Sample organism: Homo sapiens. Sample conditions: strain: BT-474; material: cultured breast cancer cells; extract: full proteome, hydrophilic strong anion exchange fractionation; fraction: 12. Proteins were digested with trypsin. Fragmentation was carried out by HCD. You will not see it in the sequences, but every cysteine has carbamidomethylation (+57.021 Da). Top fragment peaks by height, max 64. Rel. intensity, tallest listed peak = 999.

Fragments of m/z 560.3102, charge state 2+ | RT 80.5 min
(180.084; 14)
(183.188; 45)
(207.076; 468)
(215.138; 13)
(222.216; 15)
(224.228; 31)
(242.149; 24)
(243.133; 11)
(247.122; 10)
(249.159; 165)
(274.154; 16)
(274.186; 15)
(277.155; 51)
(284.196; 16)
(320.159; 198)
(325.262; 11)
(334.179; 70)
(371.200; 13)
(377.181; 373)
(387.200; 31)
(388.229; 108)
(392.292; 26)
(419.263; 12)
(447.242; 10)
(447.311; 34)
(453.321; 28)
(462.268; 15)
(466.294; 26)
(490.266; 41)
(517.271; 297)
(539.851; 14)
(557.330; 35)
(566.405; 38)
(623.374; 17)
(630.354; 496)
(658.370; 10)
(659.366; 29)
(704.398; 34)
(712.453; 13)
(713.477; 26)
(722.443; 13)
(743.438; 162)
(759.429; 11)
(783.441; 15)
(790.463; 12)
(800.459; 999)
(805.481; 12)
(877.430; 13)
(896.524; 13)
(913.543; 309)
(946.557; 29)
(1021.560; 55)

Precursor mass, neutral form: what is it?
M = (m/z − 1.00728) × 2 = 1118.606 Da.

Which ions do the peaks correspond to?
274.19 (y2+ +VR); 388.23 (y3+ +N); 517.27 (y4+ +E); 630.35 (y5+ +L); 743.44 (y6+ +L); 800.46 (y7+ +G); 913.54 (y8+ +L); 207.08 (b1+ +[Carbamyl]-Y); 320.16 (b2+ +L); 377.18 (b3+ +G); 490.27 (b4+ +L); 371.20 (y3-NH3+); 896.52 (y8-NH3+); 462.27 (a4+); 215.14 (int. LE-CO); 243.13 (int. LE); 284.20 (int. LGL)

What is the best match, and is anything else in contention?
[Carbamyl]-YLGLLENVR
Reliability: 0.99

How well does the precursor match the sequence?
Using the theoretical m/z of 560.3115, one obtains an error of -2.3 ppm.

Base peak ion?
m/z 800.459, ion y7+, the last 7 residues (GLLENVR), charge 1+.